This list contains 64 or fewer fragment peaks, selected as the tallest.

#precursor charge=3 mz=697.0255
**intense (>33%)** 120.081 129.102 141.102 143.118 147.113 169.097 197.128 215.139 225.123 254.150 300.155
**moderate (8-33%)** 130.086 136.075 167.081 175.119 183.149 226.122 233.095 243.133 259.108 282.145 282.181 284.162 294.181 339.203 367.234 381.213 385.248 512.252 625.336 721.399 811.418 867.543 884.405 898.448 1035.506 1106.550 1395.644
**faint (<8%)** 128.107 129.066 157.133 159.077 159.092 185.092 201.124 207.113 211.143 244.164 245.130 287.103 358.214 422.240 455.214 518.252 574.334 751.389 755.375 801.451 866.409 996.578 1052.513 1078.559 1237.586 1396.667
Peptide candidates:
* ELGIPALGTMAHSWIMSFK (almost certain)
Precursor error: +0.5 ppm | Bonds covered: 13 of 18 | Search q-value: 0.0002 | Source protein: Nicotinate phosphoribosyltransferase (TDE_0174, Q73RB7) | Neutral mass: 2088.055 Da
Labelled peaks: b2-H2O = 225.123, int(PA) = 169.097, a2 = 215.139, int(PA-CO) = 141.102, F immonium = 120.081, b3 = 300.155, y1-H2O = 129.102, y1 = 147.113, b2 = 243.133, y3 = 381.213, y1-NH3 = 130.086, y2 = 294.181, y4 = 512.252, y7 = 898.448, y8 = 1035.506, b3-H2O = 282.145, int(IPA) = 282.181, int(IP-CO) = 183.149, y6 = 811.418, int(TM) = 233.095, int(GIPA) = 339.203, y9 = 1106.550, y5 = 625.336, y12 = 1395.644, int(IP) = 211.143, y10 = 1237.586, int(IM) = 245.130, int(GT) = 159.077, W immonium = 159.092, y8(2+) = 518.252

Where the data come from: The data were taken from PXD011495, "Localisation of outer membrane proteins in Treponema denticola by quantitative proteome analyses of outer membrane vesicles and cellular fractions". The specimen is from Treponema denticola ATCC 35405. Sample details: strain: ATCC 35405. For digestion, trypsin was used. The experiment used Q Exactive as its mass spectrometer.